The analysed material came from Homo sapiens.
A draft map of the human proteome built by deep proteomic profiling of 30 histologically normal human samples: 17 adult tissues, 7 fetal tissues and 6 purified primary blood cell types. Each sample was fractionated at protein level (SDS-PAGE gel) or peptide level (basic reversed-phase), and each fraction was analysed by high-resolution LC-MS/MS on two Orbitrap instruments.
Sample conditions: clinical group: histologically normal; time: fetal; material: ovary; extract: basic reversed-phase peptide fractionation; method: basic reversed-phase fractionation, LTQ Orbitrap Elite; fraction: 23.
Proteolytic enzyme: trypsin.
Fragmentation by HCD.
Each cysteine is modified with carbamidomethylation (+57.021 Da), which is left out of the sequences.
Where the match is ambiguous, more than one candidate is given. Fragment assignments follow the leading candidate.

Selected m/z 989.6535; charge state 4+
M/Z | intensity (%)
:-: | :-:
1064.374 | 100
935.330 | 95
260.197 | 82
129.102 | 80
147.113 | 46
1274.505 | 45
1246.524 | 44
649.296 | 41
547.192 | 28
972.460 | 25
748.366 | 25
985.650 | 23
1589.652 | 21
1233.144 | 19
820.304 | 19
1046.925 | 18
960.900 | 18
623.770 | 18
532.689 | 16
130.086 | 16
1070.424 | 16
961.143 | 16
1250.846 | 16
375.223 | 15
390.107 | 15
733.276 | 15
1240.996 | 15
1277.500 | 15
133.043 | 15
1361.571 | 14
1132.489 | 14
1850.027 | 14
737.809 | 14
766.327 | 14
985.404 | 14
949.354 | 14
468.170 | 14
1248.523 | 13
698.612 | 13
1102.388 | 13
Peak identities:
147.113: y1
260.197: y2
375.223: y3
649.296: y5
748.366: y6
972.460: y8
1132.489: y9
1246.524: y11
623.770: y11++
737.809: y13++
1589.652: y14
547.192: b4
733.276: b5
820.304: b6
935.330: b7
468.170: b7++
1064.374: b8
532.689: b8++
1274.505: b10
766.327: b12++
1046.925: b17++
1240.996: b20++
129.102: y1-H2O
130.086: y1-NH3
390.107: int CND
133.043: immonium C(cam)
Candidate sequences:
#1 DCRDWSDEPIKECGTNECLDNNGGCSHVCNDLK selected as M+1 | probable, 85%
PTMs: only the fixed ones; Molecular formula: C155H240N50O62S5; Theoretical neutral mass: 3953.5768 Da; Matched intensity: 79%; Cleavages seen: 18 of 32; Protein's organism: Homo sapiens; Observed mass: 3954.585 Da (M+1 peak); Residues whose order the peaks leave open: D1-D4, P9-I10, K11-E12, C13-E17, C18-L19, S26-H27, C29-N30